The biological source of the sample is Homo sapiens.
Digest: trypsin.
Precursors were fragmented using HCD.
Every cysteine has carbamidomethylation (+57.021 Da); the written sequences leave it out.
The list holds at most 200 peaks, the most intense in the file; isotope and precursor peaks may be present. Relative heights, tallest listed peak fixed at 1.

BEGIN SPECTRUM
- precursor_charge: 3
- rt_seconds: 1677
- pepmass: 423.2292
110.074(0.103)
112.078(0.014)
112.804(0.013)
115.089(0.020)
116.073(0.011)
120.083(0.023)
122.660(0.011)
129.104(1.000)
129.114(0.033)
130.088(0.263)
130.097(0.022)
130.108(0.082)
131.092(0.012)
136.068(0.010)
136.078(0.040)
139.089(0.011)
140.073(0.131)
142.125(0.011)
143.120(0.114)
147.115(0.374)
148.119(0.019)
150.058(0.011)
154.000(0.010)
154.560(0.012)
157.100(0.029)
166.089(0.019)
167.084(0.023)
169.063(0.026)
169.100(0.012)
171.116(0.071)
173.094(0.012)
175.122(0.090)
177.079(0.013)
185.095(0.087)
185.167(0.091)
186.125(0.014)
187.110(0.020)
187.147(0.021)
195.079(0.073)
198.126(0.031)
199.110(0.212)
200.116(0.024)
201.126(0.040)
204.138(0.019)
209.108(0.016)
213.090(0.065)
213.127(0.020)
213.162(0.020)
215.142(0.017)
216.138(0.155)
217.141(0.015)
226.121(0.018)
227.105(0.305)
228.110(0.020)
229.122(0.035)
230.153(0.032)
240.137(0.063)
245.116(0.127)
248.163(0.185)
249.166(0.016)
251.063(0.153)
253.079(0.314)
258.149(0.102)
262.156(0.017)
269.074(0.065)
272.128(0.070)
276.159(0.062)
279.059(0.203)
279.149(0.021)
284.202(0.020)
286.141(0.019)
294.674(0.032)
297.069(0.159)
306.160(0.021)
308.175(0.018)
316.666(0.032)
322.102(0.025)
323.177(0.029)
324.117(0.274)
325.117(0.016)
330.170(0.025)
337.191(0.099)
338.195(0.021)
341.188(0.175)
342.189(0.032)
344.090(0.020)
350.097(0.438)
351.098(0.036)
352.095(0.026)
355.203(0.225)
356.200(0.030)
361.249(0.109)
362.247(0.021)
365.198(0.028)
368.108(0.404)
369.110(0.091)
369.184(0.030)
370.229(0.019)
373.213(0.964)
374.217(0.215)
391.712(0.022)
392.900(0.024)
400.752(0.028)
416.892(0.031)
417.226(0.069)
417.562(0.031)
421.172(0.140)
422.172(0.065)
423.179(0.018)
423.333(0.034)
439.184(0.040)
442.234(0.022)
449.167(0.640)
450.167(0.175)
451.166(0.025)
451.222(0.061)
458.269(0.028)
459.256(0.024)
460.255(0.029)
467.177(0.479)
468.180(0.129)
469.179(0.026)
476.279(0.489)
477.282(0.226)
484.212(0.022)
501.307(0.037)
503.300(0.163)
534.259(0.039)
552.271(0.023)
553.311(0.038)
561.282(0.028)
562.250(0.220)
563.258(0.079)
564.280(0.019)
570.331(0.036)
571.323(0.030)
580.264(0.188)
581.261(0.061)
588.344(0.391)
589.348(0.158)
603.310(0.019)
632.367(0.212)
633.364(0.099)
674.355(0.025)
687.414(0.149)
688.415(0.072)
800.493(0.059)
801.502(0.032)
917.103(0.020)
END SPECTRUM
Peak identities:
y1 +K	147.115
y2 +E	276.159
y3 +P	373.213
y3^2+	187.110
y4 +K	501.307
y5 +S	588.344
y5^2+	294.674
y6 +V	687.414
y7 +L	800.493
y7^2+	400.752
y1-H2O	129.104
y1-NH3	130.088
y2-H2O	258.149
y3-H2O	355.203
y5-H2O	570.331
y5-NH3	571.323
prec-H2O^3+	417.226
internal-AVL	284.202
internal-HAV	308.175
internal-SKPE	442.234
H immonium	110.074
y1-NH3 isotope	131.092
y1 isotope	148.119
y3 isotope	374.217
prec-H2O^3+ isotope	417.562
y5 isotope	589.348
y6 isotope	688.415
y7 isotope	801.502
Hits:
- CHAVLVSKPEK (confident)
Modifications: only the fixed ones
Chemical formula: C55H94N16O16S
Calculated mass: 1266.6754 Da
Precursor error: -7.6 ppm
Explained intensity: 32%
Cleavages seen: 7 of 10
Protein: Protein FAM43A (FAM43A, Q8N2R8)
Observed mass: 1266.666 Da
Stretches of unproven order: C1-V4